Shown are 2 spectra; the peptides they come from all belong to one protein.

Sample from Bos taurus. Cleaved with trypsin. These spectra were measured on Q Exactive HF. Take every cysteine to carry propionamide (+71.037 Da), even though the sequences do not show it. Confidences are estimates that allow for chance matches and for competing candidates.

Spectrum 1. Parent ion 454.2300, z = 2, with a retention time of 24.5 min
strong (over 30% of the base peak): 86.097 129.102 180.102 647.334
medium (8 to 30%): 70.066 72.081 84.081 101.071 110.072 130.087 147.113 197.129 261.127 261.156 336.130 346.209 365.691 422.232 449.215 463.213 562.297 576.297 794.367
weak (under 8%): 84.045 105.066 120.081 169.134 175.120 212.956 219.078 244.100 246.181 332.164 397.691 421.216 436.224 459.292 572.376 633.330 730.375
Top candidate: IM[Oxidation]ALSDGGK (high)
Peak annotations:
  86.097 immonium L/I
  647.334 y7
  129.102 y1-H2O
  147.113 y1
  422.232 parent-CH4SO++
  84.081 immonium K-NH3
  261.156 y3
  130.087 y1-NH3
  463.213 y5
  576.297 y6
  794.367 y8
  365.691 y8-CH4SO++
  261.127 b2
  197.129 b2-CH4SO
  332.164 b3
  397.691 y8++
  730.375 y8-CH4SO
  219.078 M[Oxidation]A internal

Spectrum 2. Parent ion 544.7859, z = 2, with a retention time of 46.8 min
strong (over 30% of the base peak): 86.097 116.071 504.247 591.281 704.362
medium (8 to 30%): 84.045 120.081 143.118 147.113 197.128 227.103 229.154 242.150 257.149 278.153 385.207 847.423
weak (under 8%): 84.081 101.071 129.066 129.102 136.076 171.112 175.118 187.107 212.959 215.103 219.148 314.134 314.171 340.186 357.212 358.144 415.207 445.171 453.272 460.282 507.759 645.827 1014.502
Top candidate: AGLE[Methyl]LSPEMK (fairly high)
Peak annotations:
  86.097 immonium L/I
  704.362 y6
  591.281 y5
  504.247 y4
  847.423 y7
  242.150 b3
  278.153 y2
  229.154 LE[Methyl]-CO internal
  143.118 GL-CO internal
  257.149 LE[Methyl] internal
  84.045 immonium E-H2O
  227.103 PE internal
  385.207 b4
  147.113 y1
  129.102 y1-H2O
  357.212 a4
  415.207 y7-H2O++
  171.112 GL internal
  314.134 SPE internal
  358.144 PEM internal
  84.081 immonium K-NH3
  129.066 b2
  314.171 GLE[Methyl] internal
  101.071 a2

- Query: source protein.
  Calbindin (CALB1, P04467).

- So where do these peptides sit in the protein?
  AGLELSPEMK (50-59), IMALSDGGK (238-246).

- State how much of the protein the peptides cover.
  Coverage by residue: 19 of 261 (7%).